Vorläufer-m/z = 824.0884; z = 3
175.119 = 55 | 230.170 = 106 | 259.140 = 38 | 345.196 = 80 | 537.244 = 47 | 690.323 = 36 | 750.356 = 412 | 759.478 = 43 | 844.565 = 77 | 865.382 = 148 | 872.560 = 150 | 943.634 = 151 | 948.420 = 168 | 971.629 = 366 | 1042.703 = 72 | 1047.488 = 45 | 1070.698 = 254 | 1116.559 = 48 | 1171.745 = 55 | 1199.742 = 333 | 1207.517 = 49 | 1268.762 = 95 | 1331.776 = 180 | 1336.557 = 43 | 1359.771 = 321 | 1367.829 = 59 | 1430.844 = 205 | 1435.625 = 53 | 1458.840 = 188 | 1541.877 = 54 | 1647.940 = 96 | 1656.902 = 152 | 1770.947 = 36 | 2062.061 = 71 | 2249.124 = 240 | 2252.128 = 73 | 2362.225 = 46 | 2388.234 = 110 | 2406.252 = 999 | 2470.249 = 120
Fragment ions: 750.356 [y6] | 971.629 [b5] | 1199.742 [b7] | 1359.771 [b8] | 1070.698 [b6] | 1430.844 [a9] | 1458.840 [b9] | 1331.776 [a8] | 948.420 [y8-64] | 1656.902 [b11-64] | 943.634 [a5] | 872.560 [b4] | 865.382 [y7] | 2470.249 [p] | 230.170 [whole tag] | 345.196 [b1] | 844.565 [a4] | 1042.703 [a6] | 2062.061 [y16-64] | 1171.745 [a7] | 175.119 [y1] | 1541.877 [b10-64] | 1435.625 [y12-64] | 1207.517 [y10-64] | 537.244 [y4] | 1047.488 [y9-64] | 759.478 [b3] | 1336.557 [y11-64] | 259.140 [y2-17] | 1770.947 [b12-64]
Likeliest peptide: [+229.1629]-DGK[+229.1629]LVVEC[+57.0215]VM[+15.9949]N[+0.9840]NVTC[+57.0215]TR (secure)
Modified residues: a TMT 6/10/11-plex tag on the N-terminus, a TMT 6/10/11-plex tag on K3, carbamidomethylation on C8, oxidation on M10, deamidation on N11 and carbamidomethylation on C15
Calculated monoisotopic mass: 2469.2431 Da
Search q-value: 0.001
Source protein: Fatty acid-binding protein 5 (FABP5, Q01469)

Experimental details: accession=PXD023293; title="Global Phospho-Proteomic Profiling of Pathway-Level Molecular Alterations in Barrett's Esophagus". The sample was obtained from Homo sapiens. The sample: material: esophageal biopsy; multiplexed: Barrett's esophagus, paired adjacent normal and non-Barrett's control biopsies. Protease: trypsin. The instrument used was Q Exactive HF-X. Fragment peaks have been charge-reduced to 1+ wherever their charge could be determined.